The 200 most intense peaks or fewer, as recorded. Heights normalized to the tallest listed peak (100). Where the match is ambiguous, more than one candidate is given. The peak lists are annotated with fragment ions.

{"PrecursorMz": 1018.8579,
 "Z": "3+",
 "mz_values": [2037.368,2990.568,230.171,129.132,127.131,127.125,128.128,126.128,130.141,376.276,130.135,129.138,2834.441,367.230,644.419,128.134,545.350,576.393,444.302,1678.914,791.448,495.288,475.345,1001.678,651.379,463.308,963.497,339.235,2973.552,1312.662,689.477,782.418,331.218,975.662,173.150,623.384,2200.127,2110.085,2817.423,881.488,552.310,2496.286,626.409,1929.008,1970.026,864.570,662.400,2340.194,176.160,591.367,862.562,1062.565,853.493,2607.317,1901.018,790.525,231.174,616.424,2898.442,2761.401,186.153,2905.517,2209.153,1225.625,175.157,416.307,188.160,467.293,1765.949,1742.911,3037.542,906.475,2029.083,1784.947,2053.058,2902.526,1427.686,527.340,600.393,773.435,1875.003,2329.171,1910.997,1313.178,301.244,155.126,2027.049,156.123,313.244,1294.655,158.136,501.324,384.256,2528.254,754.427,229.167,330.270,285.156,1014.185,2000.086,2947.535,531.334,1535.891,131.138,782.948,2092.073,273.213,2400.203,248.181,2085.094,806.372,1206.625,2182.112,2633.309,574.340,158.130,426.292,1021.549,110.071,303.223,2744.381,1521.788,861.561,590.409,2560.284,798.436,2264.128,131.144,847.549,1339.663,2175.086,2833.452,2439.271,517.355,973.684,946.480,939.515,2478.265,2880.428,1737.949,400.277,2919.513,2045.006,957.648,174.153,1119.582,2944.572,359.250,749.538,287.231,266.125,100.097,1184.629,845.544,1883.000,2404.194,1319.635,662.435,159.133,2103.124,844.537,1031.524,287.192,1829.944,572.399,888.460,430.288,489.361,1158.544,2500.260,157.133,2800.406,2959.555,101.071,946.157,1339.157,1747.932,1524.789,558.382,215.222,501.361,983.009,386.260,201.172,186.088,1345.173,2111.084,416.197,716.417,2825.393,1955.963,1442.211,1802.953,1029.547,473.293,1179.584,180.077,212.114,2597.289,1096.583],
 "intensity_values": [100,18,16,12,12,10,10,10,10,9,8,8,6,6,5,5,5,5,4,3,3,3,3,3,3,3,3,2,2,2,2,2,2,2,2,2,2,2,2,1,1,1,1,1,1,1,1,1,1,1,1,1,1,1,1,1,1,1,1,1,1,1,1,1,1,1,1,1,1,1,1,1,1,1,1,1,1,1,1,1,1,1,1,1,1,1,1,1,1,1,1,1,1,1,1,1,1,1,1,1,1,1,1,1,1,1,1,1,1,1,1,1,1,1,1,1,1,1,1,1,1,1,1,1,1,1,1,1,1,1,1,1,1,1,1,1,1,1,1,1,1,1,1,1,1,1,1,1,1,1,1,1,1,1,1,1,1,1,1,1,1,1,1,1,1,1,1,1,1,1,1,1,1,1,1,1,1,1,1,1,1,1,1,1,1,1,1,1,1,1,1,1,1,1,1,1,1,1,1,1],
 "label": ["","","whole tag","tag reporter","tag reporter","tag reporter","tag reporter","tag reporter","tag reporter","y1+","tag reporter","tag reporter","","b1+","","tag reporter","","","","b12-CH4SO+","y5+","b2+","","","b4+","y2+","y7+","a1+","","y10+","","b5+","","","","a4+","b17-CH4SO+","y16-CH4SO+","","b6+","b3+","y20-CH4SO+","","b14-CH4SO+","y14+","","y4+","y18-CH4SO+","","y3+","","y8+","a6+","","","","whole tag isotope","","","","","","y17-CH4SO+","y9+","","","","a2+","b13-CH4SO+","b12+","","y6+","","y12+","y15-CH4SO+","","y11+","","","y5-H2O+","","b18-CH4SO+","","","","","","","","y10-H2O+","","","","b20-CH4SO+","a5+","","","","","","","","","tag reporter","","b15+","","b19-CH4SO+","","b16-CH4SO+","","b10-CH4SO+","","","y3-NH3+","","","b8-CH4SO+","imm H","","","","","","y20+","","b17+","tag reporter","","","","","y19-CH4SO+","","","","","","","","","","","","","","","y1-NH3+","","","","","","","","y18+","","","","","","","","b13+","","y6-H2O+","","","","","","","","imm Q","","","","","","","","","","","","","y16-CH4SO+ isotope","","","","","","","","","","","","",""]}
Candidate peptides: {"[+229.1629]-HQGVMVGM[+15.9949]GQK[+229.1629]DSYVGDEAQSK[+229.1629]": "99%"}
Chemical formula: C121[13C]12H215N32[15N]3O42S2 | Monoisotopic mass: 3053.5519 Da | Mass error: -0.0 ppm | Matched intensity: 47% | Backbone bonds with an ion: 19 of 21 | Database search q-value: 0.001 | Order not shown by the fragments: G7-M8, G9-Q10

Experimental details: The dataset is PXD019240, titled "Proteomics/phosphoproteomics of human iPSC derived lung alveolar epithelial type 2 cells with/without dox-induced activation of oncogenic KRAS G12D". The sample analysed here came from Homo sapiens. Recorded for this sample: strain: iPSC line with NKX2-1 GFP and SFTPC tdTomato reporters; material: iPSC-derived alveolar epithelial type 2 cells; genotype: doxycycline-inducible KRAS G12D in AAVS1; extract: whole proteome; tmt mix: doxycycline vs vehicle. Enzymatic digestion was performed using trypsin. Instrument of acquisition: Q Exactive HF-X. Fragment peaks have been charge-reduced to 1+ wherever their charge could be determined.